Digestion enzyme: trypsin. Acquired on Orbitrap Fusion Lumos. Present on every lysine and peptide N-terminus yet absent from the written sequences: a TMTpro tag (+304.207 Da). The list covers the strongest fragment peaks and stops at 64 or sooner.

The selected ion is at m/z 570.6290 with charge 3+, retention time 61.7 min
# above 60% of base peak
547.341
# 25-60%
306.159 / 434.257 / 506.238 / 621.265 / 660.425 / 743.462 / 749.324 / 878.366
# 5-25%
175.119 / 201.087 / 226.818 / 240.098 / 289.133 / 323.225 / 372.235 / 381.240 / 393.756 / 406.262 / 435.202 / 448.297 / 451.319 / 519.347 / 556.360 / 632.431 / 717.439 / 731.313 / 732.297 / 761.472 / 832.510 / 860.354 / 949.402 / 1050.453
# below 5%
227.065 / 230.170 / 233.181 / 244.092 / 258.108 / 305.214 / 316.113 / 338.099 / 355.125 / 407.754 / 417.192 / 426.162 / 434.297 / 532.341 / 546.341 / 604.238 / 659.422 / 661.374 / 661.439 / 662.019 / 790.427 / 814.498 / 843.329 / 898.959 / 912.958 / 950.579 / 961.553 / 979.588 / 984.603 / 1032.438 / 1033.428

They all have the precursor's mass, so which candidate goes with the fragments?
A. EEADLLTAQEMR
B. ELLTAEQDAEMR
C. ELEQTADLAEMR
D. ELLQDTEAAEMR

B

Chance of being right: 99%
Fragment matches:
547.341,b2
434.257,b1
660.425,b3
621.265,y5
506.238,y4
749.324,y6
878.366,y7
306.159,y2
743.462,b4-18
949.402,y8
761.472,b4
732.297,y6-17
1050.453,y9
860.354,y7-18
519.347,a2
175.119,y1
435.202,y3
832.510,b5
201.087,AE internal
632.431,a3
289.133,y2-17
731.313,y6-18
240.098,EQ-18 internal
406.262,a1
305.214,tag ion
316.113,DAE internal
814.498,b5-18
961.553,b6
417.192,y3-18
1032.438,y9-18
244.092,QD internal
258.108,EQ internal
604.238,y5-17
1033.428,y9-17